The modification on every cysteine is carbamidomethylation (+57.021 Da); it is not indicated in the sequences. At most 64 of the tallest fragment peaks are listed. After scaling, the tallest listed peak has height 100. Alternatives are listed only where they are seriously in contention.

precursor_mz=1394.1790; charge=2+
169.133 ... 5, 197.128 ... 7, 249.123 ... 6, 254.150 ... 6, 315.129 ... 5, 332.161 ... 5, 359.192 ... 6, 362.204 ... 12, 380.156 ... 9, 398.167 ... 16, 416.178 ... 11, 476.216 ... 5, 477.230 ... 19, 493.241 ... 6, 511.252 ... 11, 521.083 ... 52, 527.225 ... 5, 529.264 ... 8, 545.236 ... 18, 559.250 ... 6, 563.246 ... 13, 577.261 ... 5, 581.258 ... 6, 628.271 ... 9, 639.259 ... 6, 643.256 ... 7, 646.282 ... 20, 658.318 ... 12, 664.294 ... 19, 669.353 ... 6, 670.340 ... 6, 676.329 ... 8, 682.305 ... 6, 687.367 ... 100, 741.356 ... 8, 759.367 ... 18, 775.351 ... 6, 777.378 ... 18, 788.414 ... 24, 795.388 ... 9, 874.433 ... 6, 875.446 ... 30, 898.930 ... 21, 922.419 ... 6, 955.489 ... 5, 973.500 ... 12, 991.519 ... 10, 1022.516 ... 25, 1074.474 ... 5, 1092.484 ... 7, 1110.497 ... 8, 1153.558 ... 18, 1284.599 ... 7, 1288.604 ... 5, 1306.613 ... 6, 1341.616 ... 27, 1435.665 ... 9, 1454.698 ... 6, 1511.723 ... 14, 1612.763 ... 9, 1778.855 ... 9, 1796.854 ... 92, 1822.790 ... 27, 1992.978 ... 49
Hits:
#1 ISASSTFTPVPSTGLGMMFSTPIDNTK	firm, 99%
PTMs: none | Molecular formula: C122H195N29O41S2 | Mass error: -2.6 ppm | Bond coverage: 15 of 26 | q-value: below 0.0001 | Source protein: SCY1-like protein 2 (Scyl2, Q8CFE4) | Residues: 740-766 | Protein's organism: Mus musculus
Peak annotations: int PV-28 169.133, int PV 197.128, int TF 249.123, b3-18 254.150, b4 359.192, y3 362.204, y4 477.230, b6-18 529.264, y6-18 669.353, y6-17 670.340, b7-18 676.329, y6 687.367, b8-18 777.378, y7 788.414, b8 795.388, b9-18 874.433, y8 875.446, y17^2+ 898.930, b10-18 973.500, y9 1022.516, y10 1153.558, y11 1284.599, y12 1341.616, y13 1454.698, y14 1511.723, y15 1612.763, y17-18 1778.855, y17 1796.854, y19 1992.978

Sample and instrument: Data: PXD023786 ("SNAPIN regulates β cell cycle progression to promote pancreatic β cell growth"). Organism(s): Mus musculus. The sample: strain: Min6; material: pancreatic beta cell line cells; treatment: anti-Flag pull-down; extract: Flag immunoprecipitation eluate. Protease used: trypsin. Instrument: Orbitrap Fusion Lumos (fragmentation by HCD).